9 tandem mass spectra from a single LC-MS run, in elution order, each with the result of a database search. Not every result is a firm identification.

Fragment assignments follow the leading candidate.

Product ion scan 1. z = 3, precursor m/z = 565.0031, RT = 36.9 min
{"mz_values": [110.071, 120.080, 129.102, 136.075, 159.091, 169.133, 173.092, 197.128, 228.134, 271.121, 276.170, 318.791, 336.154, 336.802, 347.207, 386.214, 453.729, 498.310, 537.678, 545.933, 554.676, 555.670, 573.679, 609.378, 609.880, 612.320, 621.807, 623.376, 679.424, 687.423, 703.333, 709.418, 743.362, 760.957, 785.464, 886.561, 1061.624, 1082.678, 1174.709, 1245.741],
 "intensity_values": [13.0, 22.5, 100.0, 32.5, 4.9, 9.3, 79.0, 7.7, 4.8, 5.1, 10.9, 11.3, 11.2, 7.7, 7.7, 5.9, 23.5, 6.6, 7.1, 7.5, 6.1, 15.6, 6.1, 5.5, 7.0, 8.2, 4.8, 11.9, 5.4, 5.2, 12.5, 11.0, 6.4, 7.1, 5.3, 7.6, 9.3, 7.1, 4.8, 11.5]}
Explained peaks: 173.092 y2 +PG; 336.154 y3 +Y; 709.418 y13^2+; 276.170 b2 +FK; 347.207 b3 +A; 679.424 b12^2+; 760.957 b13^2+ +Y; 120.080 Imm-F; 136.075 Imm-Y
Candidate sequences:
#1 FKAIKARFAKPVYPG (90%)
Formula: C83H129N21O17; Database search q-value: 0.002; Taxon: Homo sapiens; Precursor neutral mass: 1691.987 Da

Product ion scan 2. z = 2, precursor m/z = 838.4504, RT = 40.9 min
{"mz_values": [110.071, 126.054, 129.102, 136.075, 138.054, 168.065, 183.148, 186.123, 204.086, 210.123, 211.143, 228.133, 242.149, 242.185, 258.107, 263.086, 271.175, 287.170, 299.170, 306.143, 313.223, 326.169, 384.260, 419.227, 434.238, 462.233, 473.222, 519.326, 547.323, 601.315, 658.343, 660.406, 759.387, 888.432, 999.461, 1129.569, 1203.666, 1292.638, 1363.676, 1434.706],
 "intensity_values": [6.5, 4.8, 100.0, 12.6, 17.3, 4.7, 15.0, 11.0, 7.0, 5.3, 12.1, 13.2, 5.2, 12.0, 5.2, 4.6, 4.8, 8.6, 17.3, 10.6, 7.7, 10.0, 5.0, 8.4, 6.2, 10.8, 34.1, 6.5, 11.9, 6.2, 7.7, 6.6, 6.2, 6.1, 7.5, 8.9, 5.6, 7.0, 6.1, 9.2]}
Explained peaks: 263.086 y2 +DE; 473.222 y4 +PL; 601.315 y5 +K; 658.343 y6 +G; 759.387 y7 +T; 888.432 y8 +E; 1129.569 y10 +LQ; 1292.638 y11 +Y; 1363.676 y12 +A; 1434.706 y13 +A; 242.185 b2 +IK; 313.223 b3 +A; 384.260 b4 +A; 547.323 b5 +Y; 660.406 b6 +L; 1203.666 b11; 999.461 y9-NH3; 519.326 a5; 271.175 int KAA; 287.170 int TGK; 306.143 int AAY; 326.169 int PLD; 419.227 int AAYL; 434.238 int KAAY; 136.075 Imm-Y
Candidate sequences:
#1 IKAAYLQETGKPLDE (99%)
Formula: C75H122N18O25; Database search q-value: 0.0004; Taxon: Homo sapiens; Precursor neutral mass: 1674.886 Da

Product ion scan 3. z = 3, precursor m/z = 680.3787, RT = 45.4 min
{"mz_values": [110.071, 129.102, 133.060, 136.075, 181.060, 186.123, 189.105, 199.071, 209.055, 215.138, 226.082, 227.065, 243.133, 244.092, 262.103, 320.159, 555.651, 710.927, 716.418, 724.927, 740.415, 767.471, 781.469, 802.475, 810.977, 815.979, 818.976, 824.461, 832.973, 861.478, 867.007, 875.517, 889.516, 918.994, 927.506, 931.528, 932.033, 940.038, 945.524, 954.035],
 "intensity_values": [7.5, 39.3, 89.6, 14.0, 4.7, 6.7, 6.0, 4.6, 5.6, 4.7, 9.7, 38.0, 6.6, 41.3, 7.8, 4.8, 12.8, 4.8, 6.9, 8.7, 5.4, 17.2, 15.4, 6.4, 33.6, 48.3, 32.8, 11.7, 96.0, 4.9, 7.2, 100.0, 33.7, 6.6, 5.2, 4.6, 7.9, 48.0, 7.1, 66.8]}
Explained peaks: 133.060 y1 +N; 262.103 y2 +E; 927.506 y15^2+; 186.123 b2 +GK; 724.927 b12^2+; 781.469 b13^2+ +L; 832.973 b14^2+ +C; 889.516 b15^2+ +I; 954.035 b16^2+ +E; 244.092 y2-H2O; 918.994 y15-NH3^2+; 716.418 b12-NH3^2+; 824.461 b14-NH3^2+; 945.524 b16-NH3^2+; 215.138 int IE-CO; 243.133 int IE; 136.075 Imm-Y
Candidate sequences:
#1 GKKLRVFVYRNSLCIEN (90%)
Formula: C91H151N27O24S; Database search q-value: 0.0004; Taxon: Homo sapiens; Precursor neutral mass: 2038.114 Da

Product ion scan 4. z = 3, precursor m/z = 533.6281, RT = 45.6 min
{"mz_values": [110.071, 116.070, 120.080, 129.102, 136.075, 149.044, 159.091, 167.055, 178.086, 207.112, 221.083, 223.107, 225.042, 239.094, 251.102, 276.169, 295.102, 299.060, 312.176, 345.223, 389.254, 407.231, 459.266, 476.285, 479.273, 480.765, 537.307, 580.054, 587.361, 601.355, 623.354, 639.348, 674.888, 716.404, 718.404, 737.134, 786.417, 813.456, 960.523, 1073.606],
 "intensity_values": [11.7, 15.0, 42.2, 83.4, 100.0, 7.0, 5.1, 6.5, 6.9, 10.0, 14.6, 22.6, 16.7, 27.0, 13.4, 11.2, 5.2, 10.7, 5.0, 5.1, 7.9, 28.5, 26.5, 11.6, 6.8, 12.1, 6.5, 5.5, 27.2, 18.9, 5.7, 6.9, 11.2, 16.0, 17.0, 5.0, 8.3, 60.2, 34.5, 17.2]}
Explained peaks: 345.223 y3 +IRG; 459.266 y4 +N; 587.361 y5 +K; 716.404 y6 +E; 813.456 y7 +P; 407.231 y7^2+; 960.523 y8 +F; 480.765 y8^2+; 1073.606 y9 +I; 537.307 y9^2+; 601.355 y10^2+ +K; 674.888 y11^2+ +F; 718.404 y12^2+ +S; 479.273 y12^3+; 251.102 b2 +YS; 639.348 b5 +FKI; 786.417 b6 +F; 223.107 a2; 276.169 int FK; 389.254 int FKI; 476.285 int SFKI; 120.080 Imm-F; 136.075 Imm-Y
Candidate sequences:
#1 YSFKIFPEKNIRG (99%)
Formula: C76H115N19O19; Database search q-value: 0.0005; Taxon: Homo sapiens; Precursor neutral mass: 1597.862 Da

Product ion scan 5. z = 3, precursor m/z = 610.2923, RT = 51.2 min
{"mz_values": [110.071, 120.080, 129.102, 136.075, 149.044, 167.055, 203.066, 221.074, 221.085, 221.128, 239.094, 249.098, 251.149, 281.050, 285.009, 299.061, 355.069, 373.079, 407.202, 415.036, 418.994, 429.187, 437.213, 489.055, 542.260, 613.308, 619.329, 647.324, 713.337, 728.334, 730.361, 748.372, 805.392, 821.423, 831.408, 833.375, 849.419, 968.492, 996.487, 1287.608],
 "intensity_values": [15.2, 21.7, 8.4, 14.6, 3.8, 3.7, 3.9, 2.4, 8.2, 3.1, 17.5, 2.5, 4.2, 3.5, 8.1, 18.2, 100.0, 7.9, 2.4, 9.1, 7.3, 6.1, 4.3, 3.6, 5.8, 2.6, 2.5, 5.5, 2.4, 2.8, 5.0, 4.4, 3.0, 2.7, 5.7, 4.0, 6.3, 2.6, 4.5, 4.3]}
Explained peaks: 221.074 y2 +DS; 542.260 y5 +HLA; 833.375 y7 +YQ; 647.324 b6; 748.372 b7 +T; 849.419 b8 +T; 996.487 b9 +F; 1287.608 b11 +YQ; 203.066 y2-H2O; 730.361 b7-H2O; 831.408 b8-H2O; 619.329 a6; 821.423 a8; 968.492 a9; 429.187 int YQH; 437.213 int HLAD; 110.071 Imm-H; 120.080 Imm-F; 136.075 Imm-Y
Candidate sequences:
#1 ANSRFATTFYQHLADS (90%)
Formula: C81H117N23O26; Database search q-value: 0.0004; Taxon: Homo sapiens; Precursor neutral mass: 1827.855 Da

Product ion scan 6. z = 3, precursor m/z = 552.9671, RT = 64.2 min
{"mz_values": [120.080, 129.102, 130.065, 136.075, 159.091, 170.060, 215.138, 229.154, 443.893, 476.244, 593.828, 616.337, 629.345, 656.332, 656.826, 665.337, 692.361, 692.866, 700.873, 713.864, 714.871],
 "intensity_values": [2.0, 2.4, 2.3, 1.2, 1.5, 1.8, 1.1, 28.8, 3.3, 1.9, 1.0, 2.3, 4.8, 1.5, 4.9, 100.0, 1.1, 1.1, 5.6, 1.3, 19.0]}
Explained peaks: 229.154 y2 +PL; 665.337 b10^2+; 714.871 b11^2+ +V; 656.332 b10-H2O^2+; 656.826 b10-NH3^2+; 120.080 Imm-F; 159.091 Imm-W
Candidate sequences:
#1 [Gln->pyro-Glu]-QSWRKERFLDVPL (60%)
Precursor neutral mass: 1655.879 Da

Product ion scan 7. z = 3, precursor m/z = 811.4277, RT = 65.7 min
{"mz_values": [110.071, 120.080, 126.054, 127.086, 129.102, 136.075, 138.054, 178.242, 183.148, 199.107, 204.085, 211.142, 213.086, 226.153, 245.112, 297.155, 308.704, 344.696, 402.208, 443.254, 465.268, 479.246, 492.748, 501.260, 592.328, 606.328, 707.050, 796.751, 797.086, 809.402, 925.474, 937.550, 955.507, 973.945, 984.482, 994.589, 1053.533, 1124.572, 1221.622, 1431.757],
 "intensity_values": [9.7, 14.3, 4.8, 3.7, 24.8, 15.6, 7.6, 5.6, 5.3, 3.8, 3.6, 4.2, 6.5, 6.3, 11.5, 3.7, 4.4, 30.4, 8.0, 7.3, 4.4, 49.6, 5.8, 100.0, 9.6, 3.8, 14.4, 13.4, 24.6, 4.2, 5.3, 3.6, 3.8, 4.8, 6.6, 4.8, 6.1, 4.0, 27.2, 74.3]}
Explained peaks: 245.112 y2 +PE; 925.474 y7; 1053.533 y8 +Q; 1124.572 y9 +A; 1221.622 y10 +P; 1431.757 y12 +PI; 707.050 y17^3+; 199.107 b2 +TP; 501.260 b8^2+; 606.328 b10^2+ +PI; 984.482 b8-NH3; 492.748 b8-NH3^2+; 183.148 int PI-CO; 211.142 int PI; 213.086 int PD; 297.155 int PAQ; 120.080 Imm-F; 136.075 Imm-Y
Candidate sequences:
#1 TPDIRRFDPIPAQYVRVYPE (90%)
Formula: C112H170N30O31; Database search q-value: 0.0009; Taxon: Homo sapiens; Precursor neutral mass: 2431.261 Da

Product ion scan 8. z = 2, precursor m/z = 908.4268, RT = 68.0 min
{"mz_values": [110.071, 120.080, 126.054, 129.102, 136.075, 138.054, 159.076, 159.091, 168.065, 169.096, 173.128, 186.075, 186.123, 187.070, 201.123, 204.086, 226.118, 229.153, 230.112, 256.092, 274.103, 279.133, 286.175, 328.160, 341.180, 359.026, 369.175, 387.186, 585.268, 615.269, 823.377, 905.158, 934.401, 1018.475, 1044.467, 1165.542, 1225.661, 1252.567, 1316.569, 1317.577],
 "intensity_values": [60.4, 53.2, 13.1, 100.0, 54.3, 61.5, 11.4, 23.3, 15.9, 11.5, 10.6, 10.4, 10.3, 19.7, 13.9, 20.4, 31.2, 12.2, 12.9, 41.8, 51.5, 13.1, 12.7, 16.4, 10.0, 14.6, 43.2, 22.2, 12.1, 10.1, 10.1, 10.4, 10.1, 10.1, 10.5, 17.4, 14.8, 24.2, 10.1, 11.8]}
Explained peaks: 328.160 y3 +HAT; 823.377 y7; 615.269 y10^2+ +FMQ; 1316.569 y11 +S; 187.070 b2 +DA; 274.103 b3 +S; 387.186 b4 +L; 934.401 y8-NH3; 1018.475 y9-CH4SO; 1165.542 y10-CH4SO; 1252.567 y11-CH4SO; 256.092 b3-H2O; 369.175 b4-H2O; 159.076 a2; 173.128 int SL-CO; 201.123 int SL; 110.071 Imm-H; 120.080 Imm-F; 136.075 Imm-Y; 1317.577 y11 isotope
Candidate sequences:
#1 DASLLSFMQGYM[Oxidation]KHAT (85%)
Formula: C79H122N20O25S2; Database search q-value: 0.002; Taxon: Homo sapiens; Precursor neutral mass: 1814.839 Da

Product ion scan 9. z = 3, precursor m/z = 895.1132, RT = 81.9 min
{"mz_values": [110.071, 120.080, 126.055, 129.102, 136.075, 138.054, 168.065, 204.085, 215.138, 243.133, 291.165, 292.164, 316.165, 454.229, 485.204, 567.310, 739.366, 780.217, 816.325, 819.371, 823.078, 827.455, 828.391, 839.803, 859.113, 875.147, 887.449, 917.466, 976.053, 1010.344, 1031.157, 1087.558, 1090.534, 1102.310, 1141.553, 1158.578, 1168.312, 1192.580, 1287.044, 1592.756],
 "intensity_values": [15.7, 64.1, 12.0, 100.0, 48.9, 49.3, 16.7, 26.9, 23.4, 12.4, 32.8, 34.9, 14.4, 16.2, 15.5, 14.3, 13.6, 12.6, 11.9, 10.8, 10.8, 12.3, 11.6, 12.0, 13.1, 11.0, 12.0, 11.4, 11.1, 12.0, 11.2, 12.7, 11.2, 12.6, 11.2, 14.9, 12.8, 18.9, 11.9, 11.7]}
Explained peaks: 291.165 y3 +KSG; 454.229 y4 +Y; 567.310 y5 +L; 827.455 y7 +FL; 1192.580 y10 +YSD; 243.133 b2 +EI; 1158.578 b11; 1141.553 b11-NH3; 215.138 a2; 120.080 Imm-F; 136.075 Imm-Y
Candidate sequences:
#1 EIYKNGPVEGAFSVYSDFLLYKSG (90%)
Formula: C126H183N27O38; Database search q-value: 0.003; Taxon: Homo sapiens; Precursor neutral mass: 2682.318 Da

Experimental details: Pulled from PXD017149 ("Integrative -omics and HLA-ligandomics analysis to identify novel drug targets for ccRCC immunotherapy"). The sample under study is from Homo sapiens. The workflow contained no protease digestion step. MS/MS on LTQ Orbitrap, fragmentation by HCD.